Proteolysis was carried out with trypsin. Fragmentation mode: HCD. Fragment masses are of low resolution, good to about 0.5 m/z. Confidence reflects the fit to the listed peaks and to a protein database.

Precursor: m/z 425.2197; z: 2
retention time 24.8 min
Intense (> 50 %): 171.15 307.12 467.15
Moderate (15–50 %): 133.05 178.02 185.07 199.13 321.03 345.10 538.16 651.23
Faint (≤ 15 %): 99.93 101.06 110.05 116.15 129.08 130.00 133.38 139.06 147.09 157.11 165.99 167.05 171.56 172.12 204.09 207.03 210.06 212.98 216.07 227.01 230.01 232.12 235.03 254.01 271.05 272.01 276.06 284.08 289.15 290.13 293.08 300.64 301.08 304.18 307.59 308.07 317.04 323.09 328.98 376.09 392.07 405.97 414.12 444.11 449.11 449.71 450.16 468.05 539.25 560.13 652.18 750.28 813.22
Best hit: VVLAC(cam)C(cam)K
Probability: 0.99
Could also be: n/a
Mass error: +0.0 ppm; Matched intensity: 60%; Cleavages seen: 6 of 6; Residues the ladder does not order: none
Peak identities: {"147.09": "y1 +K", "307.12": "y2 +C(cam)", "467.15": "y3 +C(cam)", "538.16": "y4 +A", "651.23": "y5 +L", "750.28": "y6 +V", "199.13": "b2 +VV", "129.08": "y1-H2O", "289.15": "y2-H2O", "449.11": "y3-H2O", "450.16": "y3-NH3", "171.15": "a2", "468.05": "y3 M+1", "539.25": "y4 M+1", "652.18": "y5 M+1"}